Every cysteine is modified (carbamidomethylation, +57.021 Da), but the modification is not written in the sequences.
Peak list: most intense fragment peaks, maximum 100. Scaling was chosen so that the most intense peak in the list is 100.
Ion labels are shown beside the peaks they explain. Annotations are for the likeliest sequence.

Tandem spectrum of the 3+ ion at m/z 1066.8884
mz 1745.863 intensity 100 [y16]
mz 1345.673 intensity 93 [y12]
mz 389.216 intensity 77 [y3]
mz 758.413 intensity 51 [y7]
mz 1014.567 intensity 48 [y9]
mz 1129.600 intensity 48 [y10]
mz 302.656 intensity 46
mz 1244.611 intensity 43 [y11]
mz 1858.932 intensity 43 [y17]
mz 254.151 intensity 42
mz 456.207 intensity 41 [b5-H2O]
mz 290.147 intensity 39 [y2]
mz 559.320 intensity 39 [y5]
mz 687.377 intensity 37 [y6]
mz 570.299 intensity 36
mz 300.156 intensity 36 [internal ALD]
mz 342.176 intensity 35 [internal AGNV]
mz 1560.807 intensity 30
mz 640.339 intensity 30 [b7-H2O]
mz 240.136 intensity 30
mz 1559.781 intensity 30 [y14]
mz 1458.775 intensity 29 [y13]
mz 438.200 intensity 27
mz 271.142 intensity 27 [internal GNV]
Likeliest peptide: SEVGTLALDLAGNVIGETLTDDQKAQAVVDR
Confidence: 90%
Not ruled out: none
Mass error: +0.6 ppm
Explained intensity: 80%
Neutral mass: 3197.643 Da
Order not shown by the fragments: S1-V14, G16-E17, Q23-K24, A27-V28, D30-R31

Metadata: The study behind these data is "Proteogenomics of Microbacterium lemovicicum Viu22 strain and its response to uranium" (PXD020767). Source species: Microbacterium sp. LEw-1055. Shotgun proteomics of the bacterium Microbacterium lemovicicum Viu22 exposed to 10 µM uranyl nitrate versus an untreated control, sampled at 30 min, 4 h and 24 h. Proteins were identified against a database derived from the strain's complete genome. Sample conditions: strain: Viu22. Digestion protease: trypsin. These spectra were measured on Q Exactive HF.